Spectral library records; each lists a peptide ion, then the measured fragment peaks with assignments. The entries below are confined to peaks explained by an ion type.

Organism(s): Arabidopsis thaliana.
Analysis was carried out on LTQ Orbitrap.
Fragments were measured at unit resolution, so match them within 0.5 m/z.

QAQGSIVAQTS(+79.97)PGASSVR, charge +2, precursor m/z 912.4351
448.62	198 = y4
667.48	395 = b7-NH3
673.55	999 = y7
684.61	142 = b7
738.50	291 = b8-NH3
840.63	406 = y8
865.73	144 = b9-H2O
883.63	121 = b9
941.77	329 = y9
967.50	327 = b10-NH3
984.76	131 = b10
1140.55	919 = y11
1141.57	271 = y11 iso1
1239.60	228 = y12
1352.76	121 = y13
Chance of being right: 0.98

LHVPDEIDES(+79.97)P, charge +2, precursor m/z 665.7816
251.08	37 = b2
265.07	57 = y2-H2O
283.18	22 = y2
350.40	78 = b3
412.15	66 = y3
527.19	185 = y4
559.34	25 = b10-H3PO4²⁺
617.12	999 = p-H3PO4²⁺
640.27	57 = y5
691.46	57 = b6
804.44	246 = b7
805.60	95 = b7 iso1
883.48	54 = y8-H3PO4
919.44	75 = b8
920.63	28 = b8 iso1
981.51	41 = y8
1048.61	173 = b9
1049.51	53 = b9 iso1
1117.59	108 = b10-H3PO4
1118.71	42 = b10-H3PO4 iso1
1215.55	76 = b10
1216.60	26 = b10 iso1
Chance of being right: 0.99